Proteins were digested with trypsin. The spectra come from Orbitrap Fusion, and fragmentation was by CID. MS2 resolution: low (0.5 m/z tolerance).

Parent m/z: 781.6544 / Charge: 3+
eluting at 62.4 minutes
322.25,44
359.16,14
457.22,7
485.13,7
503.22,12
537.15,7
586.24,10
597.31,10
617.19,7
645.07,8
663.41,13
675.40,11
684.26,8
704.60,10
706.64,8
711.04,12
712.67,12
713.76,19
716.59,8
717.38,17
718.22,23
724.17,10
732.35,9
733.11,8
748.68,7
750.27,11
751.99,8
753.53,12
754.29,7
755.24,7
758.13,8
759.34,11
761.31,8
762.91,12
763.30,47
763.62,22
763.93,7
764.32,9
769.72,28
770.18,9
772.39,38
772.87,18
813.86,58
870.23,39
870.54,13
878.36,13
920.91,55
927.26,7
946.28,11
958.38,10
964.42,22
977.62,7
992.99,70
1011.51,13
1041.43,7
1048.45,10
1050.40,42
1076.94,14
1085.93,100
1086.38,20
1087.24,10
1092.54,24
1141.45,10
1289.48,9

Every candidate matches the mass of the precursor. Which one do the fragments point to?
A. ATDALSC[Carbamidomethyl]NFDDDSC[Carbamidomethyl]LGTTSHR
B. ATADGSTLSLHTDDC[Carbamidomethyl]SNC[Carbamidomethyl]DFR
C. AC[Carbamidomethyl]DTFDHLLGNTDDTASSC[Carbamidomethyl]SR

B; ATADGSTLSLHTDDC[Carbamidomethyl]SNC[Carbamidomethyl]DFR.

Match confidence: 99%
Fragment assignments: 322.25 = y2, 597.31 = y4, 958.38 = y7, 1289.48 = y10, 713.76 = y11++, 770.18 = y12++, 813.86 = y13++, 870.23 = y14++, 920.91 = y15++, 964.42 = y16++, 992.99 = y17++, 1050.40 = y18++, 1085.93 = y19++, 758.13 = y20+++, 359.16 = b4, 503.22 = b6, 717.38 = b8, 1011.51 = b19++, 1041.43 = y18-H2O++, 485.13 = b6-H2O, 586.24 = b7-H2O, 684.26 = b14-H2O++